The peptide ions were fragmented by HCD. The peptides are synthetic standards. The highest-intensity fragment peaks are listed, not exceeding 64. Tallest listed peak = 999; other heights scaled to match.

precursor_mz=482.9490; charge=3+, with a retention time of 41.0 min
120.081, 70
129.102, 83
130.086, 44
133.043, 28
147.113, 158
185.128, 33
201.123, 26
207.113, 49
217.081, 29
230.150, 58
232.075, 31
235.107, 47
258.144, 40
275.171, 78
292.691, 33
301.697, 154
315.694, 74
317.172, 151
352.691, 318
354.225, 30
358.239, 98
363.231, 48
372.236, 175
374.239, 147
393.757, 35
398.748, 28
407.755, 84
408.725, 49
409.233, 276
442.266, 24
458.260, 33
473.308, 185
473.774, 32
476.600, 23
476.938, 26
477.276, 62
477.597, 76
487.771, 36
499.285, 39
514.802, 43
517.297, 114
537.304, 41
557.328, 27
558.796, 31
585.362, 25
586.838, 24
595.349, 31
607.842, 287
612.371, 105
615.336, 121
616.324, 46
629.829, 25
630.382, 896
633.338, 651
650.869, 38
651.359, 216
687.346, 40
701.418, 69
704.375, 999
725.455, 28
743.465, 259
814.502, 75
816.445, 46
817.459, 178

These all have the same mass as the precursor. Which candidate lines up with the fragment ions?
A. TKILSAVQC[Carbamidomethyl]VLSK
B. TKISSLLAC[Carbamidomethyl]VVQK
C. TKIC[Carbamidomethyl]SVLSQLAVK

Select B (TKISSLLAC[Carbamidomethyl]VVQK).

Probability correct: 0.99
Annotation:
147.11,y1
275.17,y2
374.24,y3
473.31,y4
633.34,y5
317.17,y5 2+
704.38,y6
352.69,y6 2+
817.46,y7
409.23,y7 2+
230.15,b2
517.30,b5
630.38,b6
315.69,b6 2+
743.47,b7
372.24,b7 2+
814.50,b8
407.76,b8 2+
487.77,b9 2+
537.30,b10 2+
586.84,b11 2+
650.87,b12 2+
129.10,y1-H2O
130.09,y1-NH3
258.14,y2-NH3
687.35,y6-NH3
499.29,b5-H2O
612.37,b6-H2O
725.46,b7-H2O
363.23,b7-H2O 2+
398.75,b8-H2O 2+
477.28,p-NH3 3+
185.13,internal-LA
201.12,internal-IS
232.08,internal-AC[Carbamidomethyl]
133.04,Imm-C(cam)